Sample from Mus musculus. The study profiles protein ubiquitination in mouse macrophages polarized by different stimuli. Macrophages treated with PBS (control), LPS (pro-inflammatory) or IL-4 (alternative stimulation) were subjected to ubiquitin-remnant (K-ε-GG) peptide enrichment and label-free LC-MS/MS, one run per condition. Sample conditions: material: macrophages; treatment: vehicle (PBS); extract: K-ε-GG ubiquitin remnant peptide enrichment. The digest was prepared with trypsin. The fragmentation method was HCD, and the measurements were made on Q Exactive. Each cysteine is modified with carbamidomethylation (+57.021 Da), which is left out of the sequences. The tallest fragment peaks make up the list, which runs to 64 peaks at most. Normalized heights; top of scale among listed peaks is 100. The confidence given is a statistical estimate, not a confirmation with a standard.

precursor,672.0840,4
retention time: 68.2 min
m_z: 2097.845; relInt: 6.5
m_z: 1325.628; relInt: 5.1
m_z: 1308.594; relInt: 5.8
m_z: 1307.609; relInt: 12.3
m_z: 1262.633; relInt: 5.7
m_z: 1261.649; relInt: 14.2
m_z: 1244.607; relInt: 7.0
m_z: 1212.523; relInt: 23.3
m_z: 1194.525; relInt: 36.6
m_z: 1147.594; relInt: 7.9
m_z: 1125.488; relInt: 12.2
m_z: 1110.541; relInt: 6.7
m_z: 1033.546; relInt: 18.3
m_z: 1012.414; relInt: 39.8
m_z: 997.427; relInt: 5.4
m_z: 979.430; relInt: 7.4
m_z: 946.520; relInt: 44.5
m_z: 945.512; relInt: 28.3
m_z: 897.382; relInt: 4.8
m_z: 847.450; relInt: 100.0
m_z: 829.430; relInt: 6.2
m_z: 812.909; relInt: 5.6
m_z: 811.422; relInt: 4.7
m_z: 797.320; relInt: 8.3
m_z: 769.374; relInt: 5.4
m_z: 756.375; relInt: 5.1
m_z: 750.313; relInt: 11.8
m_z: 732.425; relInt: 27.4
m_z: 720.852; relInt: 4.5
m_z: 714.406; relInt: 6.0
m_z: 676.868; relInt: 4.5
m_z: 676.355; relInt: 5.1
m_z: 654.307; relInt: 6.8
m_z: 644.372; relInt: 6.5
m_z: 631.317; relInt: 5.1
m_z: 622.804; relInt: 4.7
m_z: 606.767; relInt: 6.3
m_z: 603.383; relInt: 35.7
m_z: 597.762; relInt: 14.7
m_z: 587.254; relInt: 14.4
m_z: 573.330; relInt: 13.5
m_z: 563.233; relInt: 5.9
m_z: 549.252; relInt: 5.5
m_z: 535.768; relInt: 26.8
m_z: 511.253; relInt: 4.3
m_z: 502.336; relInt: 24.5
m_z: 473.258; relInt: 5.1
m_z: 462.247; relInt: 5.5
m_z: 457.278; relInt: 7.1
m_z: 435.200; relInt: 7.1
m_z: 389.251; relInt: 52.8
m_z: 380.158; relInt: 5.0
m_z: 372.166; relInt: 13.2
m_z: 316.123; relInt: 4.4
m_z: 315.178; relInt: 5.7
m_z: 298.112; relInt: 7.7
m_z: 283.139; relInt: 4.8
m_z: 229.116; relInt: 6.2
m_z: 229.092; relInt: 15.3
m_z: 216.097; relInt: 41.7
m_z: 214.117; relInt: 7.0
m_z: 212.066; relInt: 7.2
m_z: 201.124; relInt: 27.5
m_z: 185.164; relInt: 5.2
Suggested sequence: SQYAHYFDLSLVNNSVDETLK[GG]K 99%
Modifications: a diglycine remnant of ubiquitin on K21; Elemental formula: C119H181N31O40; Share of listed intensity explained: 76%; Cleavages seen: 17 of 21; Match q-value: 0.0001; Species: Mus musculus; Neutral mass: 2684.307 Da; Order not fixed by the main ion series: S1-Q2, Y3-H5, K21-K22
Explained peaks: 201.124 int(LS) | 214.117 int(VN) | 216.097 b(2) | 229.092 int(NN) | 229.116 int(DL) | 298.112 int(NNS-H2O) | 316.123 int(NNS) | 372.166 int(YAH) | 389.251 y(2) | 457.278 int(TLK[GG]) | 502.336 y(3) | 587.254 b(5) | 597.762 b(10)-H2O^2 | 603.383 y(4) | 606.767 b(10)^2 | 622.804 y(10)-NH3^2 | 631.317 y(10)^2 | 654.307 b(11)-H2O^2 | 714.406 y(5)-H2O | 732.425 y(5) | 750.313 b(6) | 829.430 y(6)-H2O | 847.450 y(6) | 897.382 b(7) | 946.520 y(7) | 1012.414 b(8) | 1033.546 y(8) | 1125.488 b(9) | 1147.594 y(9) | 1194.525 b(10)-H2O | 1212.523 b(10) | 1244.607 y(10)-NH3 | 1261.649 y(10) | 1307.609 b(11)-H2O | 1308.594 b(11)-NH3 | 1325.628 b(11)